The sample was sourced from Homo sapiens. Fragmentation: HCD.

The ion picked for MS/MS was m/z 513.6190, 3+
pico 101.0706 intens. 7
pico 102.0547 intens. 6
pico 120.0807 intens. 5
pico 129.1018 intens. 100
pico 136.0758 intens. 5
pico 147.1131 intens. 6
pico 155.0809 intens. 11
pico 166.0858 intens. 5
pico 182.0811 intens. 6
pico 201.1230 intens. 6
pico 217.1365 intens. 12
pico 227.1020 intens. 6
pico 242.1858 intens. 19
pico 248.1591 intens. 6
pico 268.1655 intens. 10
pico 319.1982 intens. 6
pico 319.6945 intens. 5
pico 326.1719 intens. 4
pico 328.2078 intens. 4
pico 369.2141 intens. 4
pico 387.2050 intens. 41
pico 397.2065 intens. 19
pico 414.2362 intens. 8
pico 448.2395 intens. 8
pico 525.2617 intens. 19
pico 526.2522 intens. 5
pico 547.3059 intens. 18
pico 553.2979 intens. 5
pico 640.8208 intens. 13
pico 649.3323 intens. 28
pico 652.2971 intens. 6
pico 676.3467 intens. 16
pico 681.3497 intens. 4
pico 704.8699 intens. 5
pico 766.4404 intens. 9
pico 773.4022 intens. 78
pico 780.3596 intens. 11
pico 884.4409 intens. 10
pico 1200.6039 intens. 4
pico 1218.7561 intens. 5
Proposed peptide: LKPGLEQPEVEATK
Confidence: 99%
Other possibilities: nothing close
Mods: none; Calculated monoisotopic mass: 1537.8352 Da; Error: -0.0 ppm; Share of listed intensity explained: 84%; Protein match: Mevalonate kinase (MVK, Q03426); Residues: 344-357; Measured neutral mass: 1537.835 Da; Order not shown by the fragments: L1-K2, G4-E6
Peaks accounted for: [(101.0706, "imm(Q)"), (102.0547, "imm(E)"), (129.1018, "y(1)-H2O"), (147.1131, "y(1)"), (155.0809, "internal-PG"), (227.1020, "internal-PE"), (242.1858, "b(2)"), (248.1591, "y(2)"), (268.1655, "internal-PGL"), (319.1982, "y(3)"), (319.6945, "b(6)^2"), (326.1719, "internal-PEV"), (387.2050, "y(7)^2"), (397.2065, "internal-PGLE"), (448.2395, "y(4)"), (525.2617, "internal-PGLEQ"), (526.2522, "internal-PEVEA"), (547.3059, "y(5)"), (640.8208, "y(12)-NH3^2"), (649.3323, "y(12)^2"), (676.3467, "y(6)"), (704.8699, "y(13)-NH3^2"), (766.4404, "b(7)"), (773.4022, "y(7)"), (884.4409, "y(8)-NH3"), (1200.6039, "y(11)")]